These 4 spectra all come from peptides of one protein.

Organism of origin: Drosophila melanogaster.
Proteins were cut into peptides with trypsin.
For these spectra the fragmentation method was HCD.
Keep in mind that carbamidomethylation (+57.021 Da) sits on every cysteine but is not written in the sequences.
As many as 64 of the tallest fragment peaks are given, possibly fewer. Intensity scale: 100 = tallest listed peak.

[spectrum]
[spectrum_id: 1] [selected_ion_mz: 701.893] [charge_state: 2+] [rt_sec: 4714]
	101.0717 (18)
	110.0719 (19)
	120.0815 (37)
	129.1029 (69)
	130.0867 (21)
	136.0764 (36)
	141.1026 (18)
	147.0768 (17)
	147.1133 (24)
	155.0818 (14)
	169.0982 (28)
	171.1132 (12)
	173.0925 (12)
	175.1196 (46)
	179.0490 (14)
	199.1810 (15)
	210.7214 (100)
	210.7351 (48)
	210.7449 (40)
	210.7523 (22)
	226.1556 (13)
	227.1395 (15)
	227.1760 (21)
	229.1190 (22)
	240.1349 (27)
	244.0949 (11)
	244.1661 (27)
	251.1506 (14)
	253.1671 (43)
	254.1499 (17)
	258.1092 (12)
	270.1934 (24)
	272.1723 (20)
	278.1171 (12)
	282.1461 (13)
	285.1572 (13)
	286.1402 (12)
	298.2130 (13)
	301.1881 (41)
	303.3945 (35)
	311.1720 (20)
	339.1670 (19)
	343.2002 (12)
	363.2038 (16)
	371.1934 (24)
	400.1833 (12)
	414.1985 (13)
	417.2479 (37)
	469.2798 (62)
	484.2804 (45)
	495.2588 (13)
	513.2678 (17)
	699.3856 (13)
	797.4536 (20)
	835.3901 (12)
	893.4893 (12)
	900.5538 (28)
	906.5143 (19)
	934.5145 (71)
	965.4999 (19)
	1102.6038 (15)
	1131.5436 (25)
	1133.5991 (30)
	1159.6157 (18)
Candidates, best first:
#1 LRPLWMHPAGPK	0.99
Fragment ions: 147.1133 (y1), 244.1661 (y2), 301.1881 (y3), 469.2798 (y5), 1133.5991 (y10), 270.1934 (b2), 797.4536 (b6), 934.5145 (b7), 1102.6038 (b9), 1159.6157 (b10), 129.1029 (y1-H2O), 130.0867 (y1-NH3), 226.1556 (y2-H2O), 227.1395 (y2-NH3), 253.1671 (b2-NH3), 906.5143 (a7), 110.0719 (immonium H)

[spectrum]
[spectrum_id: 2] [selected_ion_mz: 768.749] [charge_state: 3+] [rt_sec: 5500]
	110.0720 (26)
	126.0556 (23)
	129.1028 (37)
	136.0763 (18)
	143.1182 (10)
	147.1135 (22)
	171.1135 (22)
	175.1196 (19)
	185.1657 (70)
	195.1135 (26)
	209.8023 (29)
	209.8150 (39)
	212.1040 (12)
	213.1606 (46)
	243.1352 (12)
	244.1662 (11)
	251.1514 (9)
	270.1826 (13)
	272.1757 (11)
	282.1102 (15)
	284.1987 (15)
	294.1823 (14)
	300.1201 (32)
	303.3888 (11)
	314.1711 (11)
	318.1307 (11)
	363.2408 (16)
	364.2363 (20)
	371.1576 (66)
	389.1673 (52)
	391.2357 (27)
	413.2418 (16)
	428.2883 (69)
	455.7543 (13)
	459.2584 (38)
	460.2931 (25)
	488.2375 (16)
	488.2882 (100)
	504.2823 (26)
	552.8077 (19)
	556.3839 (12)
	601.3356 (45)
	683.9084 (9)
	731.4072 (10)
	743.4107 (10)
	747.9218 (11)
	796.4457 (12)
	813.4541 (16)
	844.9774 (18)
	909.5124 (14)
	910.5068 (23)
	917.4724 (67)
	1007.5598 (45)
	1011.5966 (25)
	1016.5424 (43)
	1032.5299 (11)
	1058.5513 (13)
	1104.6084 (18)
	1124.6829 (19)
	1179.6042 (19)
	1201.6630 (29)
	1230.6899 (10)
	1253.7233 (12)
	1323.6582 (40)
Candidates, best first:
#1 (+42.01)-SSTAVQPPPPVPPPPPSAVPSAGK	0.99
Fragment ions: 147.1135 (y1), 459.2584 (y5), 813.4541 (y9), 910.5068 (y10), 455.7543 (y10²⁺), 1007.5598 (y11), 504.2823 (y11²⁺), 1104.6084 (y12), 552.8077 (y12²⁺), 1201.6630 (y13), 601.3356 (y13²⁺), 747.9218 (y16²⁺), 796.4457 (y17²⁺), 844.9774 (y18²⁺), 318.1307 (b3), 389.1673 (b4), 488.2375 (b5), 129.1028 (y1-H2O), 300.1201 (b3-H2O), 371.1576 (b4-H2O), 294.1823 (internal-PPV), 391.2357 (internal-PPPV), 488.2882 (internal-PPPPV)

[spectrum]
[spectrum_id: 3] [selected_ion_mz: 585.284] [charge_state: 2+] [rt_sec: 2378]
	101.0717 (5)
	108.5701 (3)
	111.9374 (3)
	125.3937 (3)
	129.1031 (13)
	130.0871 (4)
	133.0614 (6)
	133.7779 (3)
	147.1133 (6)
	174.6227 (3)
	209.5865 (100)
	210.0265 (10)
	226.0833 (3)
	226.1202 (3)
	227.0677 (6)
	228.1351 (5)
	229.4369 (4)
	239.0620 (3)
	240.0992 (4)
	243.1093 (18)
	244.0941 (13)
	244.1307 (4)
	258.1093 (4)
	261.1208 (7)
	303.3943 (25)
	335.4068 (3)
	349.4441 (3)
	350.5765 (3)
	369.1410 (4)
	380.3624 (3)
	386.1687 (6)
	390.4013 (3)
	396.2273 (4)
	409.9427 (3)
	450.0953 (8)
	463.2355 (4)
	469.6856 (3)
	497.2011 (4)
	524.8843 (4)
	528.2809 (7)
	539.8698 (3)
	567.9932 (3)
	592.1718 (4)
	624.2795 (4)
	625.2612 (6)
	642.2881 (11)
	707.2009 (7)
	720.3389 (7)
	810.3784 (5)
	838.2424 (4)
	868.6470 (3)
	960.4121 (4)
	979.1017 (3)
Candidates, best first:
#1 QEQQQPAVQN	0.99
Fragment ions: 133.0614 (y1), 261.1208 (y2), 528.2809 (y5), 258.1093 (b2), 386.1687 (b3), 642.2881 (b5), 810.3784 (b7), 243.1093 (y2-H2O), 244.0941 (y2-NH3), 240.0992 (b2-H2O), 369.1410 (b3-NH3), 497.2011 (b4-NH3), 624.2795 (b5-H2O), 625.2612 (b5-NH3), 101.0717 (a1), 396.2273 (internal-QPAV)

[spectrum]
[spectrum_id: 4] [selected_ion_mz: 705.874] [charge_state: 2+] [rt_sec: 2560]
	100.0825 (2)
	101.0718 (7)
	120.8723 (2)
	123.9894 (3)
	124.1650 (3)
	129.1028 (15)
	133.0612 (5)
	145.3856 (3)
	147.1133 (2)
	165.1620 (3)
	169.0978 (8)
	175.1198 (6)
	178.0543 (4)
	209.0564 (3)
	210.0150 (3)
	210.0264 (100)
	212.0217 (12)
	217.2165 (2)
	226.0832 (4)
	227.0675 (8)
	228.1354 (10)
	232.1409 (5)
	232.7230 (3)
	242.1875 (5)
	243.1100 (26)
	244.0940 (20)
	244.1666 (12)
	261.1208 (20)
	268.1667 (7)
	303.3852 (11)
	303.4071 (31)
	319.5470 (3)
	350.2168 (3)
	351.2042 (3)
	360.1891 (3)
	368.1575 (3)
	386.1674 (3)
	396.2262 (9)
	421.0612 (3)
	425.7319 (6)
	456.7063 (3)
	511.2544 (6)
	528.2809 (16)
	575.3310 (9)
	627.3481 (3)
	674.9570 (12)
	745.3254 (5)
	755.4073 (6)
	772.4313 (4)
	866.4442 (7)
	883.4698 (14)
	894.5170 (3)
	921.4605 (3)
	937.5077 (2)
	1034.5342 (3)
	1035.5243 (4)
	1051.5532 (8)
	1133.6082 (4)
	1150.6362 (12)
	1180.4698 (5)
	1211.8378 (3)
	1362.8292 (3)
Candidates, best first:
#1 LKQEQQQPAVQN	0.99
Fragment ions: 133.0612 (y1), 261.1208 (y2), 360.1891 (y3), 528.2809 (y5), 242.1875 (b2), 627.3481 (b5), 755.4073 (b6), 883.4698 (b7), 1051.5532 (b9), 1150.6362 (b10), 243.1100 (y2-H2O), 244.0940 (y2-NH3), 511.2544 (y5-NH3), 866.4442 (b7-NH3), 1034.5342 (b9-NH3), 1133.6082 (b10-NH3), 268.1667 (internal-PAV), 368.1575 (internal-QEQ-H2O), 386.1674 (internal-QEQ), 396.2262 (internal-QPAV), 101.0718 (immonium Q)

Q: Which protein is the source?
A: Mitochondrial pyruvate carrier (Mpc2a, Q9VHB1).

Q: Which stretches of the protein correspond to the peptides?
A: SSTAVQPPPPVPPPPPSAVPSAGK (2-25), LRPLWMHPAGPK (47-58), LKQEQQQPAVQN (143-154), QEQQQPAVQN (145-154).

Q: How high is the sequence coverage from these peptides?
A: 31% of the protein: 48 of 154 residues.